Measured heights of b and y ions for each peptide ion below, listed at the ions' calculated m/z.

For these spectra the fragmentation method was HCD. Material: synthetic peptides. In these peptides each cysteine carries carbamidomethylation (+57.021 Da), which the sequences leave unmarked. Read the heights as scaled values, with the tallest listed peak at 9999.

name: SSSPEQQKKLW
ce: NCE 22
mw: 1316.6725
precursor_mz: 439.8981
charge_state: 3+
mass/charge   Intensity       label
    175.071        2099          b2
    205.097         300          y1
    318.181         200          y2
    415.748         100        y6²⁺
    480.269         400        y7²⁺
    528.795        6699        y8²⁺
    572.311        9999        y9²⁺
    615.828        2300       y10²⁺

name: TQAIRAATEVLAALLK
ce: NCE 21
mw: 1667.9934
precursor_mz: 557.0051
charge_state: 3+
mass/charge   Intensity       label
    147.113         200          y1
    230.114        2700          b2
    260.197         200          y2
    301.151         500          b3
    314.723         200        y6²⁺
    321.190         100        b6²⁺
    356.709         500        b7²⁺
    364.257         200        y7²⁺
    373.281         100          y3
    407.233         400        b8²⁺
    444.318         500          y4
    471.754        1400        b9²⁺
    479.303         300        y9²⁺
    515.355        1400          y5
    521.288        1500       b10²⁺
    577.830         600       b11²⁺
    613.349         300       b12²⁺
    628.439        1899          y6
    648.867         300       b13²⁺
    684.932        1100       y13²⁺
    705.409         200       b14²⁺
    712.410         400          b7
    720.451        9999       y14²⁺
    727.508         900          y7
    784.480         200       y15²⁺
    813.458         200          b8
    856.550         600          y8
    942.500         600          b9
    957.598         600          y9
   1041.569         300         b10

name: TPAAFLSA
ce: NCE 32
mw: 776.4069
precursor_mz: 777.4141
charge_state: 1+
mass/charge   Intensity       label
    177.087         700          y2
    199.108        1600          b2
    270.145        6401          b3
    341.182        9999          b4
    488.250        6899          b5
    601.334        2800          b6

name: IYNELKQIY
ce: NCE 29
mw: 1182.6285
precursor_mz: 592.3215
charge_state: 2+
mass/charge   Intensity       label
    182.081        6933          y1
    277.155        3999          b2
    295.165        1466          y2
    391.198        1600          b3
    445.243         533        b7²⁺
    520.240        2134          b4
    551.319        2134          y4
    633.324        1200          b5
    664.403        2267          y5
    761.419        1866          b6
    793.445         933          y6
    889.478        9999          b7
    907.488        6132          y7
   1002.562        2666          b8
   1070.552        1866          y8

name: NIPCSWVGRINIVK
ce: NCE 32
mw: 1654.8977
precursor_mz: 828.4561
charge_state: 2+
mass/charge   Intensity       label
    147.113        1000          y1
    228.134         800          b2
    246.181         800          y2
    359.265         200          y3
    535.764        2099        b9²⁺
    592.306        1700       b10²⁺
    714.893        9999       y12²⁺
    799.515        1000          y7
    898.583         600          y8
   1070.520         700          b9
   1084.663         300          y9
   1171.695        1300         y10
   1183.604        1000         b10
   1331.725         300         y11
   1428.778        5600         y12

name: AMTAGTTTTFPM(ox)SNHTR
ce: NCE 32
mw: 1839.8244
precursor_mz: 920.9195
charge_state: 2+
mass/charge   Intensity       label
    175.119        1645          y1
    203.085        2152          b2
    276.167        1518          y2
    304.133        2658          b3
    375.170         759          b4
    413.226        1645          y3
    432.191        1012          b5
    527.268         633          y4
    533.239         759          b6
    604.280         633       y10²⁺
    614.300        1139          y5
    733.838         886       y13²⁺
    735.334         886          b8
    769.357         633       y14²⁺
    819.881         886       y15²⁺
    858.389        9999          y7
   1005.457        3418          y8
   1106.505        4050          y9
   1207.552        3418         y10
   1308.600        2152         y11
   1409.648        1139         y12
   1466.669        2152         y13

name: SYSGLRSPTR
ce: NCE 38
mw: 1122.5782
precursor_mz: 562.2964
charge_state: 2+
mass/charge   Intensity       label
    175.119        9999          y1
    251.103        7001          b2
    276.167         333          y2
    308.680         333        y5²⁺
    338.135        1000          b3
    365.222         167        y6²⁺
    373.219        2167          y3
    393.733        1166        y7²⁺
    395.156         500          b4
    437.249        1500        y8²⁺
    460.251        4499          y4
    518.780        1000        y9²⁺
    664.341        1833          b6
    751.373        1166          b7
    786.458         167          y7
    873.490         500          y8
    949.474        2500          b9

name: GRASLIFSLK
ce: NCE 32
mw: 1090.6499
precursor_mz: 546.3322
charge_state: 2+
mass/charge   Intensity       label
    147.113        9999          y1
    260.197        5000          y2
    347.229        4167          y3
    373.221         833        b7²⁺
    416.737         833        b8²⁺
    485.283        2500          b5
    494.297        2500          y4
    598.367        8334          b6
    745.436        5834          b7
    832.468        9999          b8
    878.535         833          y8
    945.552        5834          b9

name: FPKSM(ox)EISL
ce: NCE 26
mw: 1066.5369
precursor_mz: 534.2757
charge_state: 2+
mass/charge   Intensity       label
    132.102        2300          y1
    219.134        9999          y2
    245.128         500          b2
    332.218         300          y3
    368.670        1600        b6²⁺
    373.223         400          b3
    425.212        1899        b7²⁺
    460.742        1200        y8²⁺
    468.728        3701        b8²⁺
    607.291         400          b5
    695.328         100          y6
    736.333        4299          b6
    849.417        7900          b7
    920.476        1200          y8
    936.450        2199          b8

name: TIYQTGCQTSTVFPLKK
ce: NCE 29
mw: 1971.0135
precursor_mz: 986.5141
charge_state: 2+
mass/charge   Intensity       label
    147.113        1000          y1
    215.139        4499          b2
    275.208        1999          y2
    378.202        1500          b3
    485.345        9999          y4
    506.261         900          b4
    607.309         700          b5
    632.413        4799          y5
    664.330         400          b6
    731.481         600          y6
    733.887        1500       y13²⁺
    797.917        1200       y14²⁺
    832.529         600          y7
    879.448        6298       y15²⁺
    919.561        2199          y8
    935.990         600       y16²⁺
    952.419         400          b8
   1020.609        2199          y9
   1053.467         400          b9
   1148.667        1400         y10
   1308.698        1500         y11
   1365.719        5698         y12
   1466.767        6298         y13
   1594.826         600         y14
   1757.889         900         y15

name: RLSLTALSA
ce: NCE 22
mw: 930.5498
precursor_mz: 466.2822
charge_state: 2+
mass/charge   Intensity       label
    177.087        8998          y2
    290.171         600          y3
    321.700         800        b6²⁺
    361.208         100          y4
    378.242        3000        b7²⁺
    421.758        5400        b8²⁺
    470.309         200          b4
    571.356         800          b5
    642.393        6298          b6
    755.477        9999          b7
    842.509         600          b8

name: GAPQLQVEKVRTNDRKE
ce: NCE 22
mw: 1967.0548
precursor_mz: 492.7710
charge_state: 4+
mass/charge   Intensity       label
    129.066         698          b2
    538.969         233       y13³⁺
    581.655         465       y14³⁺
    614.006        9999       y15³⁺